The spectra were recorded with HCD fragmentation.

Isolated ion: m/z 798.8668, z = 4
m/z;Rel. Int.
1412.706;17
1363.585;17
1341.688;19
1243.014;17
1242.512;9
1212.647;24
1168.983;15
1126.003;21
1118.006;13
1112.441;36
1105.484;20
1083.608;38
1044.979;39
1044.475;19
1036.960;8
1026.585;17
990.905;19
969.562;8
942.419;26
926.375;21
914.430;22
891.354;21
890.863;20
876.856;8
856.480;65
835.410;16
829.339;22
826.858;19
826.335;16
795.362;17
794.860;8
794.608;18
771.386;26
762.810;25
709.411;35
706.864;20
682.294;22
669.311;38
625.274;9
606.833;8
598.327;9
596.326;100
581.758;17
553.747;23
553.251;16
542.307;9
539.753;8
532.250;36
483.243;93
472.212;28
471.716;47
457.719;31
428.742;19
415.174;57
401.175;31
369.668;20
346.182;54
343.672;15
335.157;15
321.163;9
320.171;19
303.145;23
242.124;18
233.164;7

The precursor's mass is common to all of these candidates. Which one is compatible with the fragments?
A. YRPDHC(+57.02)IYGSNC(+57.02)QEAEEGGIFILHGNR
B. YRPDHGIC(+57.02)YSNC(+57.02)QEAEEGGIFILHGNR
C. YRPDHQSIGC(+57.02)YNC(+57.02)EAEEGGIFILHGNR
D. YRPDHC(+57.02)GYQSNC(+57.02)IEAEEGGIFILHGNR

A, i.e. YRPDHC(+57.02)IYGSNC(+57.02)QEAEEGGIFILHGNR. Count of matched b and y ions: 41 for A, 33 for B, 28 for C and 30 for D.

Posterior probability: 0.99
Matched peaks:
242.124	y4²⁺
303.145	b2-NH3
320.171	b2
335.157	b5²⁺
346.182	y3
415.174	b6²⁺
428.742	y7²⁺
471.716	b7²⁺
483.243	y4
532.250	b4
542.307	y10²⁺
553.251	b8²⁺
581.758	b9²⁺
596.326	y5
606.833	y11²⁺
625.274	b10²⁺
669.311	b5
682.294	b11²⁺
706.864	y13²⁺
709.411	y6
771.386	y14²⁺
794.608	prec-NH3⁴⁺
794.860	prec-NH3⁴⁺ iso1
826.335	b13²⁺
829.339	b6
835.410	y15²⁺
856.480	y7
890.863	b14²⁺
914.430	a7
926.375	b15²⁺
942.419	b7
969.562	y8
990.905	b16²⁺
1026.585	y9
1044.475	y19²⁺
1044.979	y19²⁺ iso1
1083.608	y10
1105.484	b8
1112.441	b19²⁺
1126.003	y20²⁺
1168.983	b20²⁺
1212.647	y11
1242.512	b21²⁺
1243.014	b21²⁺ iso1
1341.688	y12
1363.585	b11
1412.706	y13